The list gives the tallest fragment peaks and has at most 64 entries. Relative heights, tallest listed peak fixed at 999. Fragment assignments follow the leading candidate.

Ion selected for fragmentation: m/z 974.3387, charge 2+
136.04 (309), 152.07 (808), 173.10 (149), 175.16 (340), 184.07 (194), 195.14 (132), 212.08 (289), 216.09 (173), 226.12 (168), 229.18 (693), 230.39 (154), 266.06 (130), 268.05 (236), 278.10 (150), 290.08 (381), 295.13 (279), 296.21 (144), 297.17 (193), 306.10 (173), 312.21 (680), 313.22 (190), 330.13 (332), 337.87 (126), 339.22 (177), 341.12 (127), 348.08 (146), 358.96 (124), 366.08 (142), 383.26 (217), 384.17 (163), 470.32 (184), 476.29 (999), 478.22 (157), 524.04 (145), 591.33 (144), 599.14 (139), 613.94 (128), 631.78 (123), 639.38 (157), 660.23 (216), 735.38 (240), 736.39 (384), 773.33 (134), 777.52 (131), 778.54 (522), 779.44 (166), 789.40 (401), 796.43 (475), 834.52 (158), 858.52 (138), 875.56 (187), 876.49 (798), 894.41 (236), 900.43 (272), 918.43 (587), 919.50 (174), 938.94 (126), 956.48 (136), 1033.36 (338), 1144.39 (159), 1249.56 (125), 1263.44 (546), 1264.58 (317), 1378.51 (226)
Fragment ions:
175.16  y1
290.08  y2
476.29  y4
591.33  y5
229.18  b2
330.13  b3
789.40  y7-H3PO4
918.43  y8-H3PO4
1033.36  y9-H3PO4
1263.44  y11-H3PO4
1378.51  y12-H3PO4
212.08  b2-NH3
312.21  b3-H2O
383.26  b4-H2O
660.23  y6-H3PO4 or a7
919.50  y8-H3PO4 13C
1264.58  y11-H3PO4 13C
Proposed peptides: {"NNTAADTEDEES[+79.9663]DGEDR": 0.99}
PTMs: phosphorylation on S12 | Chemical formula: C69H107N22O42P | Calculated mass: 1946.6651 Da | Error: -1.1 ppm | Cleavages seen: 6 of 16 | Organism: Mus musculus | Neutral mass: 1946.663 Da

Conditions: The specimen is from Mus musculus. Spectra were acquired on Orbitrap Fusion Lumos. Low-resolution MS/MS; allow 0.5 m/z on fragment masses.